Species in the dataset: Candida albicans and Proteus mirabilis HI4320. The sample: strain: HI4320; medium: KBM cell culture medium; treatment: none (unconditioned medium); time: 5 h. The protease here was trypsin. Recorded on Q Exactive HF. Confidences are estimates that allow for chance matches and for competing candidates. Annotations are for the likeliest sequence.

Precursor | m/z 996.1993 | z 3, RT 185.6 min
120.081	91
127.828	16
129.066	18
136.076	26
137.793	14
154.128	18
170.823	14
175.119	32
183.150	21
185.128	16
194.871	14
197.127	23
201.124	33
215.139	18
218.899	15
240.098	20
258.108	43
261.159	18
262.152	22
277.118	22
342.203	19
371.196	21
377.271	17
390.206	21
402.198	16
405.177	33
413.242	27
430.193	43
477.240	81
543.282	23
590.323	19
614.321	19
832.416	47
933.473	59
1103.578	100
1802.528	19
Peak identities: 175.119 -> y1 +R; 262.152 -> y2 +S; 390.206 -> y3 +Q; 477.240 -> y4 +S; 590.323 -> y5 +I; 832.416 -> y7 +NQ; 933.473 -> y8 +T; 1103.578 -> y10 +GL; 430.193 -> b4; 543.282 -> b5 +I; 614.321 -> b6 +A; 402.198 -> a4; 185.128 -> IA internal; 197.127 -> LT-H2O internal; 201.124 -> IS internal; 215.139 -> LT internal; 240.098 -> QE-H2O internal; 258.108 -> QE internal; 261.159 -> IF internal; 277.118 -> FE internal; 342.203 -> IDI internal; 405.177 -> FEQ internal; 120.081 -> imm. F
Match: TAQEIANIDILAIFEQLGLTNQISQSR [0.90]
Modified residues: none
Calculated mass: 2985.5771 Da
Mass error: -0.3 ppm
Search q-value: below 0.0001
Source protein: Cysteine desulfuration protein (PMI2303, B4F2F1)
Position in protein: 101-127
Neutral mass: 2985.576 Da
Residues the ladder does not order: T1-E4, N7-L17, G18-L19, N21-Q22